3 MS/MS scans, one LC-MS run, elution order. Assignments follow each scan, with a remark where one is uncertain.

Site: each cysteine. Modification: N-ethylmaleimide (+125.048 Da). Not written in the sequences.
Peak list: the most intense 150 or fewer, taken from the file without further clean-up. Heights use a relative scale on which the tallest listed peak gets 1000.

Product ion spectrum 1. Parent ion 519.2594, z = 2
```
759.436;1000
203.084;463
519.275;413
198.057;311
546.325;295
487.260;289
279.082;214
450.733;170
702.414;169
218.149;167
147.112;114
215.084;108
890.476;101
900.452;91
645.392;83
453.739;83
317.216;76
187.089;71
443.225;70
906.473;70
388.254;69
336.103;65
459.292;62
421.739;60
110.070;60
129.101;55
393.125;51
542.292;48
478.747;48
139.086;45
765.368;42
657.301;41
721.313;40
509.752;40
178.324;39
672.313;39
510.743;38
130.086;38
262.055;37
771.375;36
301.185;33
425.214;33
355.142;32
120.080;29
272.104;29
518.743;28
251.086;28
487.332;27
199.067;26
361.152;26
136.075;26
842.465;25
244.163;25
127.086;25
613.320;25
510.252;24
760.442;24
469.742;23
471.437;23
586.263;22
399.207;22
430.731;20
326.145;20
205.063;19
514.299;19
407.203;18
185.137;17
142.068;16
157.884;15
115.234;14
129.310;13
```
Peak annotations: 147.112: y1 +K | 218.149: y2 +A | 317.216: y3 +V | 388.254: y4 +A | 459.292: y5 +A | 546.325: y6 +S | 645.392: y7 +V | 702.414: y8 +G | 759.436: y9 +G | 906.473: y10 +M[+15.9949] | 453.739: y10^2+ | 279.082: b2 +MM[+15.9949] | 336.103: b3 +G | 393.125: b4 +G | 129.101: y1-H2O | 130.086: y1-NH3 | 421.739: y10-CH4SO^2+ | 215.084: b2-CH4SO | 272.104: b3-CH4SO | 586.263: b7-CH4SO | 657.301: b8-CH4SO | 251.086: a2 | 487.260: p-CH4SO^2+ | 510.743: p-NH3^2+ | 205.063: internal-M[+15.9949]G | 361.152: internal-M[+15.9949]GGV | 760.442: y9 iso1
Best candidate: MM[+15.9949]GGVSAAVAK - 85%; alternatively M[+15.9949]MGGVSAAVAK - 10%
The fragments leave the site open.
Modified residues: oxidation on M2

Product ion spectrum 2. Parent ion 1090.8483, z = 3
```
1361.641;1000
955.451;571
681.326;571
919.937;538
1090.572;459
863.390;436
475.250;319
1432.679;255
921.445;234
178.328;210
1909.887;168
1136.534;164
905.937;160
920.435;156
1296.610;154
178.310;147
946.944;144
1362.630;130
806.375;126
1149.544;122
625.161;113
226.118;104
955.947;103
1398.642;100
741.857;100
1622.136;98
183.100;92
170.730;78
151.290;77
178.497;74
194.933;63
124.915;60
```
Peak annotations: 475.250: y5 | 921.445: y10 | 1136.534: y12 +SQ | 1361.641: y14 +PQ | 681.326: y14^2+ | 1432.679: y15 +A | 1149.544: b11 | 1296.610: b12 +F | 741.857: b13^2+ +W | 806.375: b14^2+ +E | 863.390: b15^2+ +N | 919.937: b16^2+ +L | 1909.887: b17 +A | 955.451: b17^2+ | 1398.642: b26^2+ | 946.944: b17-NH3^2+ | 226.118: internal-PQ | 920.435: b16^2+ iso1 | 955.947: b17^2+ iso1
Best candidate: FN[+0.9840]GGGHINHTLFWENLAPQSQGGGQFPSSGK - 75%; alternatively FNGGGHIN[+0.9840]HTLFWENLAPQSQGGGQFPSSGK - 10%
The fragments leave the site open.

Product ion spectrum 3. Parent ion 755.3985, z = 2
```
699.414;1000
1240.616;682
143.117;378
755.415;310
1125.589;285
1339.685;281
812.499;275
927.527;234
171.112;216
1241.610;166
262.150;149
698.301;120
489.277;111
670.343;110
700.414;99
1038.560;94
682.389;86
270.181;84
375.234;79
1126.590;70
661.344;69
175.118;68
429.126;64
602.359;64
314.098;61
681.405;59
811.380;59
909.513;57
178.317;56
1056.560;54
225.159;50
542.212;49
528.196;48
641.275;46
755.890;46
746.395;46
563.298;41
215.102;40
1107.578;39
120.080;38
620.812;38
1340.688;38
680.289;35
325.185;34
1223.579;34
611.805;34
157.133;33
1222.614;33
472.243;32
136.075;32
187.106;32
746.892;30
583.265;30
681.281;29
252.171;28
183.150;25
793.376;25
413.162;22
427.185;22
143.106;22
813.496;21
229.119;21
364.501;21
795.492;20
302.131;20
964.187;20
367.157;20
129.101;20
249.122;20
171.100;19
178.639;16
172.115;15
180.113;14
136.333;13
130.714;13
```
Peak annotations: 175.118: y1 +R | 262.150: y2 +S | 375.234: y3 +I | 489.277: y4 +N | 602.359: y5 +L | 699.414: y6 +P | 812.499: y7 +L | 927.527: y8 +D | 1056.560: y9 +E | 1125.589: y10 +S[-18.0106] | 563.298: y10^2+ | 1240.616: y11 +D | 620.812: y11^2+ | 1339.685: y12 +V | 670.343: y12^2+ | 171.112: b2 +GI | 270.181: b3 +V | 583.265: b6 +DS[-18.0106]E | 698.301: b7 +D | 811.380: b8 +L | 681.405: y6-H2O | 682.389: y6-NH3 | 909.513: y8-H2O | 1038.560: y9-H2O | 1107.578: y10-H2O | 1222.614: y11-H2O | 1223.579: y11-NH3 | 611.805: y11-H2O^2+ | 661.344: y12-H2O^2+ | 252.171: b3-H2O | 680.289: b7-H2O | 793.376: b8-H2O | 143.117: a2 | 746.395: p-H2O^2+ | 187.106: internal-VD-CO | 215.102: internal-VD | 229.119: internal-DL | 314.098: internal-DS[-18.0106]E | 325.185: internal-PLN | 413.162: internal-VDS[-18.0106]E | 427.185: internal-S[-18.0106]EDL | 429.126: internal-DS[-18.0106]ED | 172.115: b2 iso1 | 700.414: y6 iso1 | 746.892: p-H2O^2+ iso1 | 813.496: y7 iso1 | 1126.590: y10 iso1 | 1241.610: y11 iso1 | 1340.688: y12 iso1
Best candidate: GIVDS[-18.0106]EDLPLNISR - 70%; alternatively GIVDSE[-18.0106]DLPLNISR - 15%
The fragments leave the site open.

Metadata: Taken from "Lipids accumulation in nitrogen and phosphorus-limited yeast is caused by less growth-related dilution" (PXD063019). Organisms in this study: Yarrowia lipolytica and Rhodotorula toruloides. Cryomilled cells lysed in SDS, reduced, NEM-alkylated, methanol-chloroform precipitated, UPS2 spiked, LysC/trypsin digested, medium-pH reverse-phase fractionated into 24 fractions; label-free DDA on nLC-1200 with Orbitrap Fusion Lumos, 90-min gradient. The sample: strain: IFO0880; material: cells; method: label-free data-dependent acquisition, Orbitrap Fusion Lumos. The protease here was trypsin. Note that fragmentation was by HCD.